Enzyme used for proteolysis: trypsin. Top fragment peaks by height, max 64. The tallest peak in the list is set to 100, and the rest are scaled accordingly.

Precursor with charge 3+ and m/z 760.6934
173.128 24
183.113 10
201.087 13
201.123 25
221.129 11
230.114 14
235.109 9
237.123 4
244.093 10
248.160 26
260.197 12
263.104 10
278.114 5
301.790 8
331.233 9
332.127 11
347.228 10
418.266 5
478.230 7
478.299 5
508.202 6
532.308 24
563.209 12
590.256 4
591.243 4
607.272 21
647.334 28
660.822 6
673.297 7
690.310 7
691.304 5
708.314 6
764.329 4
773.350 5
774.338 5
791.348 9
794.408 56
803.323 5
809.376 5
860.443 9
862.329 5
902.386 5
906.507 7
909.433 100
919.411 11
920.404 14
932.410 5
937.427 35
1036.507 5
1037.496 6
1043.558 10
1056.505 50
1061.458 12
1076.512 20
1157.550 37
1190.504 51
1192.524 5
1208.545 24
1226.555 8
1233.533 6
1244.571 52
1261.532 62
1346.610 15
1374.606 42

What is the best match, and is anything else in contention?
- VTYNETTQVSTFDFDNAVTK - 99%

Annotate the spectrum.
248.160 is y2+, 347.228 is y3+, 418.266 is y4+, 532.308 is y5+, 647.334 is y6+, 794.408 is y7+, 909.433 is y8+, 1056.505 is y9+, 1157.550 is y10+, 1244.571 is y11+, 201.123 is b2+, 478.230 is b4+, 607.272 is b5+, 708.314 is b6+, 809.376 is b7+, 937.427 is b8+, 1036.507 is b9+, 1226.555 is y11-H2O+, 183.113 is b2-H2O+, 690.310 is b6-H2O+, 691.304 is b6-NH3+, 791.348 is b7-H2O+, 919.411 is b8-H2O+, 920.404 is b8-NH3+, 173.128 is a2+, 230.114 is int TQ, 235.109 is int FD-CO, 244.093 is int NE, 263.104 is int FD, 278.114 is int YN, 508.202 is int TYNE

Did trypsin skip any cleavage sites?
No missed cleavages.